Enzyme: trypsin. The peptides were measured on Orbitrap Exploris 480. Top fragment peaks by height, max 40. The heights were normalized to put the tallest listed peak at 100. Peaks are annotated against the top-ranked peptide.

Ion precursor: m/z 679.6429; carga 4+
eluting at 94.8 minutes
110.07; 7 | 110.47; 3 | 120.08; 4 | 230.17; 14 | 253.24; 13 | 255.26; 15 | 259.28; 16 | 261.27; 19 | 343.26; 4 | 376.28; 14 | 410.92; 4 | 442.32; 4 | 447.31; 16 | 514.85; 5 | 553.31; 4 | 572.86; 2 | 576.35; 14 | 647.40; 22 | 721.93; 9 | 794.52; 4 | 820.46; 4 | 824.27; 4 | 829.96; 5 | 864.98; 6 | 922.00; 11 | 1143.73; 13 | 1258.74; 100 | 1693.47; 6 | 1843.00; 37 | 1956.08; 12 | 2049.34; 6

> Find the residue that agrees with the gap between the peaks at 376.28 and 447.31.
The peaks are 71.03 apart, matching alanine (A) with residue mass 71.04.

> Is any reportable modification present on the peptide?
Yes, the peptide bears a TMT 6/10/11-plex tag on the N-terminus, a TMT 6/10/11-plex tag on K5 and a TMT 6/10/11-plex tag on K19.

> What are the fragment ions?
376.28 y1 +K(+229.16)
447.31 y2 +A
576.35 y3 +E
647.40 y4 +A
343.26 b1 +(+229.16)-I
514.85 b5²⁺
1143.73 b6 +D
1258.74 b7 +D
721.93 b9²⁺ +PS
864.98 b12²⁺ +QSA
1843.00 b13 +N
922.00 b13²⁺
1956.08 b14 +L
820.46 b11-H2O²⁺
230.17 cleaved tag

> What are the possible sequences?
{"(+229.16)-IQSLK(+229.16)DDPSQSANLLAEAK(+229.16)": "99%"}

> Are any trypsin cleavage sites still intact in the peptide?
The number of missed sites is 1: after K5.

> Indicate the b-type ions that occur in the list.
b1, b5, b6, b7, b9, b12, b13 and b14.

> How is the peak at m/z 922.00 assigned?
The annotation at m/z 922.00 is b13²⁺, which stands for the first 13 residues (IQSLKDDPSQSAN), charge 2+.